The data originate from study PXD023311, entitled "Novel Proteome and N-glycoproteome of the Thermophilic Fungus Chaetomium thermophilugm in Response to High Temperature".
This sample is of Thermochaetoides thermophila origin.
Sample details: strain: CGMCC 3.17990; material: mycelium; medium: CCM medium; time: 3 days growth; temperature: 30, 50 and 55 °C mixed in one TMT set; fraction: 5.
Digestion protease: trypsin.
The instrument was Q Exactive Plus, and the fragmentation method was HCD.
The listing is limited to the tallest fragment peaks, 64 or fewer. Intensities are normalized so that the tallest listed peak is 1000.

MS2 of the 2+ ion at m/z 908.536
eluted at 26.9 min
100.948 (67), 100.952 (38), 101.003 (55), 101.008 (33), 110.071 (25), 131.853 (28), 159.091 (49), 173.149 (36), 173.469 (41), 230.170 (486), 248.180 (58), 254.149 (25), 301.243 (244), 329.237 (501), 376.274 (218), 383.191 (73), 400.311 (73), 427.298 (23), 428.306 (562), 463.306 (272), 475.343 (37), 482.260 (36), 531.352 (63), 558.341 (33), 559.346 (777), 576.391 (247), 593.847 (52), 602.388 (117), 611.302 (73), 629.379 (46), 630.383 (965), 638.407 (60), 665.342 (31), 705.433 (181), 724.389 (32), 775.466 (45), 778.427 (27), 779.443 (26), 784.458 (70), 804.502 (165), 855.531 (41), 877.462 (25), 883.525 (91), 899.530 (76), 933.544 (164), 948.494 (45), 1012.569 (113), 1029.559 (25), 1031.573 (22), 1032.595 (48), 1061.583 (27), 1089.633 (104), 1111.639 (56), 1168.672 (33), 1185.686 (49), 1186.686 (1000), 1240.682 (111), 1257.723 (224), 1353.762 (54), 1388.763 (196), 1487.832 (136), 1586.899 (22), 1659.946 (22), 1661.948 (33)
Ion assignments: intact tag (230.170) | int(PGV) (254.149) | a1 (301.243) | b1 (329.237) | y1 (376.274) | int(PGVE) (383.191) | a2 (400.311) | b2 (428.306) | y2 (463.306) | int(PGVEV) (482.260) | a3 (531.352) | b3 (559.346) | y3 (576.391) | y9^2 (593.847) | a4 (602.388) | int(PGVEVE) (611.302) | b4 (630.383) | y4 (705.433) | b6 (784.458) | y5 (804.502) | a7 (855.531) | b7 (883.525) | precursor-18^2 (899.530) | y6 (933.544) | b8 (1012.569) | y8 (1089.633) | b9 (1111.639) | y9-18 (1168.672) | y9 (1186.686) | b10 (1240.682) | y10 (1257.723) | b11 (1353.762) | y11 (1388.763) | y12 (1487.832)
Likeliest peptide: (+229.16)-VVMAPGVEVEISK(+229.16)
Estimated probability: 99%
Other possibilities: none
Calculated mass: 1815.0582 Da
Share of listed intensity explained: 87%
Cleavages seen: 12 of 12
Protein: 60S ribosomal protein l9-like protein (CTHT_0009740, G0S0E5)
Precursor neutral mass: 1815.057 Da
Residues the ladder does not order: none